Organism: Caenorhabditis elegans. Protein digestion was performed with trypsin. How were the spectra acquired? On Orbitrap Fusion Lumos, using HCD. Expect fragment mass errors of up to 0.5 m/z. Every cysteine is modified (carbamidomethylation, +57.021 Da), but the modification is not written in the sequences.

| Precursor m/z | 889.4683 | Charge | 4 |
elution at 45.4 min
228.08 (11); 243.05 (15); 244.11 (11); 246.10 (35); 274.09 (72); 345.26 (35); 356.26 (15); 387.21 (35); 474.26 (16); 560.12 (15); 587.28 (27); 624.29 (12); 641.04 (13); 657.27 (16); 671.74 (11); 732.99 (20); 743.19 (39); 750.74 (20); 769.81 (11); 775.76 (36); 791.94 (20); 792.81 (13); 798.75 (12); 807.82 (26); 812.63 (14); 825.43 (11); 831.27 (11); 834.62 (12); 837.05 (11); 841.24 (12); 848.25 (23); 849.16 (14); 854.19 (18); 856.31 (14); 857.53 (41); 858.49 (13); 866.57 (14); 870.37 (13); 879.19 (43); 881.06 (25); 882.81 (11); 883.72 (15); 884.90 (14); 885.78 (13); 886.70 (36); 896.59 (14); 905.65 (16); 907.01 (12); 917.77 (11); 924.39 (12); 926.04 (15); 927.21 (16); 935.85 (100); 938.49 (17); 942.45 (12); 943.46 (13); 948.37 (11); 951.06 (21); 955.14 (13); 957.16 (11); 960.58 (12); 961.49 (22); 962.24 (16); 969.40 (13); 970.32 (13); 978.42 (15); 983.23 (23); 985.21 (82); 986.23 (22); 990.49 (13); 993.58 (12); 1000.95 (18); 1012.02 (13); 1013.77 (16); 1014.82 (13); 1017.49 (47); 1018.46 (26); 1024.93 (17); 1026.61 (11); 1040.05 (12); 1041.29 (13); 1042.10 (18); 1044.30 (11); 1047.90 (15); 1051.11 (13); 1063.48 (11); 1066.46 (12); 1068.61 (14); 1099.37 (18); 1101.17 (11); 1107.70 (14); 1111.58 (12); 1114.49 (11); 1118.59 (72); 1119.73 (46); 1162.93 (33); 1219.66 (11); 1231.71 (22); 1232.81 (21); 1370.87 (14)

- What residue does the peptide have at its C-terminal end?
  Arginine, i.e. R.

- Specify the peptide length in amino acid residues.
  The peptide has 32 residues.

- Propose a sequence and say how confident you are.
  CIIPNEKKQSGMIDAALVLNQLTCNGVLEGIR - very strong, 99%

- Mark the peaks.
  - a2, 246.10
- b2, 274.09
- y3, 345.26
- b3, 387.21
- y4, 474.26
- y5, 587.28
- b21(3+), 775.76
- y8, 857.53
- y8 isotope, 858.49
- b16(2+), 879.19
- y17(2+) or b17(2+), 935.85
- b18(2+), 985.21
- y9, 1017.49
- y9 isotope, 1018.46
- b9, 1111.58
- y10, 1118.59
- y10 isotope, 1119.73
- b21(2+), 1162.93
- y11, 1231.71
- y11 isotope, 1232.81

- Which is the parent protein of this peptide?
  Myosin-1 (myo-1, P02567), residues 677 to 708; it is shared, with other genes numbering 1.

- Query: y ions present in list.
  y3, y4, y5, y8, y9, y10 and y11.

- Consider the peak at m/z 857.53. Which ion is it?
  m/z: 857.53 | Ion: y8 | Description: the last 8 residues (NGVLEGIR), charge 1+